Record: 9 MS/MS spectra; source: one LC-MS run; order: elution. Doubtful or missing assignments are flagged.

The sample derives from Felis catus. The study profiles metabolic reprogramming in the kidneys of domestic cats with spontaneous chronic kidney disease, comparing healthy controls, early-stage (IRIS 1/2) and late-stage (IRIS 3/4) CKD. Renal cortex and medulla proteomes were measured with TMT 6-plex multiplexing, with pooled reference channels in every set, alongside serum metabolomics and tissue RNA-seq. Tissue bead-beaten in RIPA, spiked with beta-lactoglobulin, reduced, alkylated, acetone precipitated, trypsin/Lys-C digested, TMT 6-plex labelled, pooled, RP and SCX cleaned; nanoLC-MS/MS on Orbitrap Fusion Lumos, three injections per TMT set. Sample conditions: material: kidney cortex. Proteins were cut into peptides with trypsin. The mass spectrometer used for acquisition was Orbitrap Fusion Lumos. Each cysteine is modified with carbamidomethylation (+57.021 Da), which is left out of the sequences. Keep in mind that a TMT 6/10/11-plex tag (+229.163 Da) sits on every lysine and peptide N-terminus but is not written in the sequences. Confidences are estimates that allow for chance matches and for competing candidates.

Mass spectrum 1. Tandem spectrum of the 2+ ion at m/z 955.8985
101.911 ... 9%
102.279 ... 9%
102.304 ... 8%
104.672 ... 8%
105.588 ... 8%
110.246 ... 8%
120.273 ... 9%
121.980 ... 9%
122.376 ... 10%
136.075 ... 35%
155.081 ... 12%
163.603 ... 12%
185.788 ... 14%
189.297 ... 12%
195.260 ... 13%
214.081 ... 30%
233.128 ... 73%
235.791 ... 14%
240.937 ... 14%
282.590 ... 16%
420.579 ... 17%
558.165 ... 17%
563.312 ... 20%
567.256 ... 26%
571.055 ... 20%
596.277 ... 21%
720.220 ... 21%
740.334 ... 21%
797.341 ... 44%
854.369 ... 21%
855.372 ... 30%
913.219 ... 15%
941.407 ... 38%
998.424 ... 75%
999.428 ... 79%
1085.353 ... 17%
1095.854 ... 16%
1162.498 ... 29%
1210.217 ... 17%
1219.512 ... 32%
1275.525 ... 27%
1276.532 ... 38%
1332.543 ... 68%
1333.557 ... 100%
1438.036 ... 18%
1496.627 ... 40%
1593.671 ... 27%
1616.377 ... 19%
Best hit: none found

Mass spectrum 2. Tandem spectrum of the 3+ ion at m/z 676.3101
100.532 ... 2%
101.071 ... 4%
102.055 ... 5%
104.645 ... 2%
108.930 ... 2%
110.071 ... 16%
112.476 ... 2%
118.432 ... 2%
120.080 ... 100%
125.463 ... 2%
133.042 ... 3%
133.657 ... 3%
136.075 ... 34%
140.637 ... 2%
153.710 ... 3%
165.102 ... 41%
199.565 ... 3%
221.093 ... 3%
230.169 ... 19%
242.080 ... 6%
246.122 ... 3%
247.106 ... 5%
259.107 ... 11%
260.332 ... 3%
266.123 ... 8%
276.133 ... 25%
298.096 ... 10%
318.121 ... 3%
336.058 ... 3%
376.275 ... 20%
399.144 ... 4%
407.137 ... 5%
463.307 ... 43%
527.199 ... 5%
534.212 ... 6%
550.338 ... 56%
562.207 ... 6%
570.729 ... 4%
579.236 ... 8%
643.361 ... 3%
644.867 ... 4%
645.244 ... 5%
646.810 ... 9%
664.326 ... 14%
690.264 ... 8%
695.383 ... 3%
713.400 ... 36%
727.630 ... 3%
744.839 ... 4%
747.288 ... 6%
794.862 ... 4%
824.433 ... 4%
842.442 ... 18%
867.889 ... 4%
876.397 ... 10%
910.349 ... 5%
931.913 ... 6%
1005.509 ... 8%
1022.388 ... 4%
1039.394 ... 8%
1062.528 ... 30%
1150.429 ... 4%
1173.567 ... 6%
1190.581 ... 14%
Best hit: no reliable match

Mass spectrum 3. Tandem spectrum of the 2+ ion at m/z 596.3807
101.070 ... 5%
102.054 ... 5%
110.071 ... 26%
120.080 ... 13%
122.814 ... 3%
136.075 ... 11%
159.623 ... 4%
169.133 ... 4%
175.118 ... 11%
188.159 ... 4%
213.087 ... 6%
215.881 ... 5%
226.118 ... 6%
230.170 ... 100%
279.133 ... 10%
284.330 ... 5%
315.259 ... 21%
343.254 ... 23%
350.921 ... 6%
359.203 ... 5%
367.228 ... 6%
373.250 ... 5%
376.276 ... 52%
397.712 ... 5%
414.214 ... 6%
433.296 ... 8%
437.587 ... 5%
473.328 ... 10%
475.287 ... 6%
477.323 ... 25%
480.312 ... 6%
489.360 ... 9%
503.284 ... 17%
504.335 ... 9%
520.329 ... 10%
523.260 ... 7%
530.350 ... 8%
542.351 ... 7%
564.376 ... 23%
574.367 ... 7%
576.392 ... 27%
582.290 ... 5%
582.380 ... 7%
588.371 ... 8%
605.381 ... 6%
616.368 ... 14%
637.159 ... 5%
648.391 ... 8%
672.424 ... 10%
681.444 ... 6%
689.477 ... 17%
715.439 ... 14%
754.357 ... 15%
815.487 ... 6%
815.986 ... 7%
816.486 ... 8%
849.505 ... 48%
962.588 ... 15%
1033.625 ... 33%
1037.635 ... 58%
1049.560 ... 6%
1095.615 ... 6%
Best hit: none found

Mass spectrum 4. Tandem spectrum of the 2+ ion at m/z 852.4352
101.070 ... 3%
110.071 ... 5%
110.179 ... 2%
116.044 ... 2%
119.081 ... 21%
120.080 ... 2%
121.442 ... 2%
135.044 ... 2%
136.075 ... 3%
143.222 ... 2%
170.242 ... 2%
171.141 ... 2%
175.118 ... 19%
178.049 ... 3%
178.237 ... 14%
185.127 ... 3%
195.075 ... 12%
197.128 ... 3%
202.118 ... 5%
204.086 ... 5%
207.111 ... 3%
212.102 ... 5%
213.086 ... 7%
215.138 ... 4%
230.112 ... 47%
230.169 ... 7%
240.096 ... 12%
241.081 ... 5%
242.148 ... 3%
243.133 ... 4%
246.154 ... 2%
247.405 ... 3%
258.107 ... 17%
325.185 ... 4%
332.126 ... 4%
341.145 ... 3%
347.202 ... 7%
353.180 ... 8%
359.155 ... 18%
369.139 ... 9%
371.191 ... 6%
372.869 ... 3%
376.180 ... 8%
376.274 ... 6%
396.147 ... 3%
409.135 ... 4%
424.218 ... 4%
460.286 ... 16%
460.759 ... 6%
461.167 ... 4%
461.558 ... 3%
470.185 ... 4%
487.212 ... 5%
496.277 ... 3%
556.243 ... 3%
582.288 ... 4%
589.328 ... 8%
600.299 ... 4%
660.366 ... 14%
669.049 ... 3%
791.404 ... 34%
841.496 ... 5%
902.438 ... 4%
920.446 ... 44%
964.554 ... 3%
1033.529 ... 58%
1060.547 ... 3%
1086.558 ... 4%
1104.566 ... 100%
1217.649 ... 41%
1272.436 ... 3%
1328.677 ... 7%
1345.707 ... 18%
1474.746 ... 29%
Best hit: unknown

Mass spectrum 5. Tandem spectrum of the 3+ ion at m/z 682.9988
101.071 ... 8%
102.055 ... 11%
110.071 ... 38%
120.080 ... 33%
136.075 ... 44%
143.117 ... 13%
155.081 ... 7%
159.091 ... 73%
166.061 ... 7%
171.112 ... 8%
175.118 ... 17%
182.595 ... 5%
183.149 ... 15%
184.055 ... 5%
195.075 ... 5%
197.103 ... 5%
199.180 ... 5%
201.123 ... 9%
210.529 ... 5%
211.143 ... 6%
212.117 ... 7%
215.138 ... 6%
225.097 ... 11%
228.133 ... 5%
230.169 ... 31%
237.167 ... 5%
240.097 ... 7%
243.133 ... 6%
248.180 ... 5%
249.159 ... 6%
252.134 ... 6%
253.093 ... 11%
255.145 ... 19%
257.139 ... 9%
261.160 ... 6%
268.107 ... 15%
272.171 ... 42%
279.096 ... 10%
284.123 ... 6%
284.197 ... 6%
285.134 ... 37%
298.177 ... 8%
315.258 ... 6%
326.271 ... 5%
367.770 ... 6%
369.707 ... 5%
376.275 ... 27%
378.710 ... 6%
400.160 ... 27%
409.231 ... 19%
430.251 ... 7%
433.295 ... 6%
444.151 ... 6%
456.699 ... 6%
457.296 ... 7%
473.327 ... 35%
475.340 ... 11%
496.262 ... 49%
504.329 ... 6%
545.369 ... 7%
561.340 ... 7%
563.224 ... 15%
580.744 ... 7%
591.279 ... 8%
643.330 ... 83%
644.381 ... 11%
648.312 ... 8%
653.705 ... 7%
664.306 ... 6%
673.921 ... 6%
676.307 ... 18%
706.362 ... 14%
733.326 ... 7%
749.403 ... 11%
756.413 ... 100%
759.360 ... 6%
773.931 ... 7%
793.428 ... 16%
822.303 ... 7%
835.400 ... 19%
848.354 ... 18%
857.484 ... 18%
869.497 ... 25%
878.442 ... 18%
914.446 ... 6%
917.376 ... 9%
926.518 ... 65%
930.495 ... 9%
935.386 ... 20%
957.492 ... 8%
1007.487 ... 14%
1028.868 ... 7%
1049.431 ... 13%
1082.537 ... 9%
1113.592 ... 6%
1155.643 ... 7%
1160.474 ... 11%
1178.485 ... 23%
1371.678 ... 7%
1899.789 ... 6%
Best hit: unknown

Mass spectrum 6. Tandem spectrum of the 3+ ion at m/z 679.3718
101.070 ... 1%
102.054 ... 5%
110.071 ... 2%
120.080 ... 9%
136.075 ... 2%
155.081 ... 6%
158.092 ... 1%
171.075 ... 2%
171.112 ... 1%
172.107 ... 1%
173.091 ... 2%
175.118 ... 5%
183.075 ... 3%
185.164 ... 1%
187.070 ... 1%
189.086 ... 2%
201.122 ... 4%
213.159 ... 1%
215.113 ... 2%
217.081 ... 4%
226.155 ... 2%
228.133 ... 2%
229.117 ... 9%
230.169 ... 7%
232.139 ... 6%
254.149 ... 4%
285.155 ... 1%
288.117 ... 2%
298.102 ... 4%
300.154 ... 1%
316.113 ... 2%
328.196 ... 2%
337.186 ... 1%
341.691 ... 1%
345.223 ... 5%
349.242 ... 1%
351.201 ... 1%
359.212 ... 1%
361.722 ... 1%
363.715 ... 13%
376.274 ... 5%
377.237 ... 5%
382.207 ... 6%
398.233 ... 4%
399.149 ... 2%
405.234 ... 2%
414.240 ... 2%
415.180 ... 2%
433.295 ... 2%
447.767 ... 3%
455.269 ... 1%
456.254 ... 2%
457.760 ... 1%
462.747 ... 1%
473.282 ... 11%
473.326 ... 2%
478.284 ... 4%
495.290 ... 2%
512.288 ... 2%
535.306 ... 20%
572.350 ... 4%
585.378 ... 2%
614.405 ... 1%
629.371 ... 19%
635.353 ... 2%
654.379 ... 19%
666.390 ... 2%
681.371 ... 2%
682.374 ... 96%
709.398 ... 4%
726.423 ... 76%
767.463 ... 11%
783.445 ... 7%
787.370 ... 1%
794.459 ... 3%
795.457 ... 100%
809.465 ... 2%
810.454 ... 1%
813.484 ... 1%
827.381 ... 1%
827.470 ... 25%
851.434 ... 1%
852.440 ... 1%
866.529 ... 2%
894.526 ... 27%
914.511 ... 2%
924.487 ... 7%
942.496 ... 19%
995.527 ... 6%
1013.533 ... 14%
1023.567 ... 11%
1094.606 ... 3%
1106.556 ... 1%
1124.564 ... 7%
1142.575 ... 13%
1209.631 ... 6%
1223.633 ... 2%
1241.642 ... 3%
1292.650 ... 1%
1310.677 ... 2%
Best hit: none found

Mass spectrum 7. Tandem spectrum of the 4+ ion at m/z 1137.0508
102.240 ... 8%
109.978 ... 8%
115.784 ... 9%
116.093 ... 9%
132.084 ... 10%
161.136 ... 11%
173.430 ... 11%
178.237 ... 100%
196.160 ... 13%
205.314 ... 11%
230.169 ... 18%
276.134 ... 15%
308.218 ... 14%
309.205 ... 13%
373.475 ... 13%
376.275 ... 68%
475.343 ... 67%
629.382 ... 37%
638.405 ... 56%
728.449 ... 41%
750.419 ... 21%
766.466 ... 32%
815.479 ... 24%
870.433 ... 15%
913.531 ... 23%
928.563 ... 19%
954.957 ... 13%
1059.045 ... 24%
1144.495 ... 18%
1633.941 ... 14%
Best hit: unassigned

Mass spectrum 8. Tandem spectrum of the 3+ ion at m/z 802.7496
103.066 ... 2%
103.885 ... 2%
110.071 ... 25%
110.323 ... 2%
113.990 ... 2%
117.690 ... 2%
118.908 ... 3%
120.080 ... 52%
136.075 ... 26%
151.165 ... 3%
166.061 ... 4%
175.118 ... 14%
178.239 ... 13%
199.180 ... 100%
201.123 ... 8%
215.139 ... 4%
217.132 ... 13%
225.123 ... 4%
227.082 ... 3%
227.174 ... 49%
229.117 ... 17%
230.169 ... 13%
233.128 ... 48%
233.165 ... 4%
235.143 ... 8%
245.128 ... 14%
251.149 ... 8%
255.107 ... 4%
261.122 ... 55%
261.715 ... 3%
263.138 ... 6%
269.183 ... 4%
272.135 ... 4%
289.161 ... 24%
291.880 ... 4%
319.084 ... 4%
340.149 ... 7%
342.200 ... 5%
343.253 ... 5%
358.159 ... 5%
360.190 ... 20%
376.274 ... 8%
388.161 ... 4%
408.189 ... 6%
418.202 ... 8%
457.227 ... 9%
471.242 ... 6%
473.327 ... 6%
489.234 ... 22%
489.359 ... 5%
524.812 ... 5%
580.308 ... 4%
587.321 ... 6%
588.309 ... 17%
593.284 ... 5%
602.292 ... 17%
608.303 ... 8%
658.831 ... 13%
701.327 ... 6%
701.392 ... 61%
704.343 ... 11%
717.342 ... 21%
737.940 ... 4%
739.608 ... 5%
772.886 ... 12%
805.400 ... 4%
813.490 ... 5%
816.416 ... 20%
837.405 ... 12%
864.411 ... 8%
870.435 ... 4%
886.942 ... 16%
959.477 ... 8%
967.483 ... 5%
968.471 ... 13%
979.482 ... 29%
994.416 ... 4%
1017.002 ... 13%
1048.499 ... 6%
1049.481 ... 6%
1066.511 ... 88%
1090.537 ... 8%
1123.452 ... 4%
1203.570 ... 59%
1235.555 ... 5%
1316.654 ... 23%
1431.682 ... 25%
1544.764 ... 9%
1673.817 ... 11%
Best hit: none found

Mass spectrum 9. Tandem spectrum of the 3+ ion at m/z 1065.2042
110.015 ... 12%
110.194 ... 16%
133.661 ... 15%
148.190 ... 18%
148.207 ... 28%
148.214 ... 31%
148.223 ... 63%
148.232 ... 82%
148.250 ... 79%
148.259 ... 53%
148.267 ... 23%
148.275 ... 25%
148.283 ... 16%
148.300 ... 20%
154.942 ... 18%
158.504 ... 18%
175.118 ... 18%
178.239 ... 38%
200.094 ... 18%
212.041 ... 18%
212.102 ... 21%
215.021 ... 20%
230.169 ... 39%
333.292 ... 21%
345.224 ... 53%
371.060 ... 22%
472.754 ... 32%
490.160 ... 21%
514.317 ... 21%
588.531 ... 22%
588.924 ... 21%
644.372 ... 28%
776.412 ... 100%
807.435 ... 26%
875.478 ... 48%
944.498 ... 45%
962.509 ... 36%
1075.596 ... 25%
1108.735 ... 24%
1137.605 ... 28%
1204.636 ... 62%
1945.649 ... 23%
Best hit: GLNFDVSLEVGQGPGAGDDTEVYIADLGR
Confidence: 90%
Mods: only the fixed ones
Calculated monoisotopic mass: 3192.5778 Da
Explained intensity: 39%
Backbone bonds with an ion: 10 of 28
Explained peaks: 776.412 (b5); 1204.636 (b9); 345.224 (y3); 875.478 (b6); 944.498 (b7-H2O); 230.169 (tag ion); 962.509 (b7); 644.372 (y6); 807.435 (y7); 1075.596 (b8); 212.102 (internal GPG); 514.317 (b3); 175.118 (y1)